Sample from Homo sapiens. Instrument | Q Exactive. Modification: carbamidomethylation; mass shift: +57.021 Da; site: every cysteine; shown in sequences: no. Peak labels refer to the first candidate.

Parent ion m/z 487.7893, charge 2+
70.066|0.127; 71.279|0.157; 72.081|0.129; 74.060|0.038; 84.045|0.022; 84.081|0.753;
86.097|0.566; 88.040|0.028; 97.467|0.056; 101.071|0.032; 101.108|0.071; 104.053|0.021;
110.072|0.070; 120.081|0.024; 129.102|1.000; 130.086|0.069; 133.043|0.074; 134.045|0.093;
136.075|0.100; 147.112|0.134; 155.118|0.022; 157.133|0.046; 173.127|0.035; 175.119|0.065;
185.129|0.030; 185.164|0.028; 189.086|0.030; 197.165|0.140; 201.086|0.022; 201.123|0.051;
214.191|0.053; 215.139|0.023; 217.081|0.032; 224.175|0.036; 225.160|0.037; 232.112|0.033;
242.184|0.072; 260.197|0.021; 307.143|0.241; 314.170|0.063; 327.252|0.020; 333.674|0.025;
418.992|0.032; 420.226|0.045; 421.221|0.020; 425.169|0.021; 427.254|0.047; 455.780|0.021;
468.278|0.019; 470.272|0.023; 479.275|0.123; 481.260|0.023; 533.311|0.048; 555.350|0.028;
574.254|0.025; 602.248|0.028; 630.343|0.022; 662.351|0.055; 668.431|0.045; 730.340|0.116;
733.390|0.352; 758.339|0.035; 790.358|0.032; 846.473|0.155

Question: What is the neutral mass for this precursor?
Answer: Taking the proton mass 1.00728 off the m/z and then multiplying by 2 gives 973.564 Da.

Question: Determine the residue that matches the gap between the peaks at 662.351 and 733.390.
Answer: gap=71.039; residue=alanine (A); residue mass=71.037

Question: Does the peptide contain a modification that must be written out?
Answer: No reportable modification.

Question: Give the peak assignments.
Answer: immonium E-H2O = 84.045 | immonium K-NH3 = 84.081 | immonium L/I = 86.097 | a1 = 101.108 | y1-H2O = 129.102 | y1-NH3 = 130.086 | immonium C(cam) = 133.043 | y1 = 147.112 | a2 = 214.191 | b2-H2O = 224.175 | b2-NH3 = 225.160 | b2 = 242.184 | y2 = 307.143 | IAE internal = 314.170 | y3 = 420.226 | IAEL internal = 427.254 | parent-NH3 2+ = 479.275 | y4 = 533.311 | b5 = 555.350 | y5 = 662.351 | b6 = 668.431 | y6 = 733.390 | y7 = 846.473

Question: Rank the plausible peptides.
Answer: KIAELLCK
Posterior probability: 98%

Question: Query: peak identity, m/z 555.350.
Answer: m/z 555.350 is b5: the first 5 residues (KIAEL), charge 1+.

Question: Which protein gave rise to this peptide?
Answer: RANBP2-like and GRIP domain-containing protein 1 (RGPD1, P0DJD0), residues 90 to 97; it is shared, with other genes numbering 14.